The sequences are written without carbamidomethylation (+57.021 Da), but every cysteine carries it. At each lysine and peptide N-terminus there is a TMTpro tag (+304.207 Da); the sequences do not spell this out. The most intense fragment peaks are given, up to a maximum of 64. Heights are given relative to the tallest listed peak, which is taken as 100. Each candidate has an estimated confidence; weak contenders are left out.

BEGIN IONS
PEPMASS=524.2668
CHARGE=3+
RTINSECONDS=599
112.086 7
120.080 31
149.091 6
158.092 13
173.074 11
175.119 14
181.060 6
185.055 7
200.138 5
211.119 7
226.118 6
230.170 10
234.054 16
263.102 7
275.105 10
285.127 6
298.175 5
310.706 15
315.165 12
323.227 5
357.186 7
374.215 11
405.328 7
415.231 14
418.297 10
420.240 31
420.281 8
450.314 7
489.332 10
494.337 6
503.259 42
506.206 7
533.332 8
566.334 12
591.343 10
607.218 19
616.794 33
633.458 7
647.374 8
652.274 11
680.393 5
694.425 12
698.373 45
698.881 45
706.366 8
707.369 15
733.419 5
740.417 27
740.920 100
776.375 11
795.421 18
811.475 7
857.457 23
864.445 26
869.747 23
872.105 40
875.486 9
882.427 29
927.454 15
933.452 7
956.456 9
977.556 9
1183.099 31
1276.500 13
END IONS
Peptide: DIFDCLEGAAR (0.99)
Chemical formula: C61[13C]7H108N16[15N]2O22S | Calculated monoisotopic mass: 1569.7782 Da | Error: +0.2 ppm | Bonds covered: 7 of 10 | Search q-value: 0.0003 | Precursor neutral mass: 1569.779 Da | Residues whose order the peaks leave open: C5-L6, G8-A10
Ion assignments: 175.119 is y1, 374.215 is y4, 503.259 is y5, 776.375 is y7, 420.240 is b1, 533.332 is b2, 680.393 is b3, 795.421 is b4, 158.092 is y1-NH3, 357.186 is y4-NH3, 112.086 is R-NH3 immonium, 120.080 is F immonium

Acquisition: Sample from Homo sapiens. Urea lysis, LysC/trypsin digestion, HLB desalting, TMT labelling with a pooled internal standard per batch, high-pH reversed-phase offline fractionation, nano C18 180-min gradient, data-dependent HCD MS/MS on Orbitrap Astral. Sample details: run type: fraction series; material: spinal cord tissue; extract: high-pH reversed-phase peptide fraction; fraction: 62. Proteolysis: trypsin. These are HCD spectra acquired on Orbitrap Astral.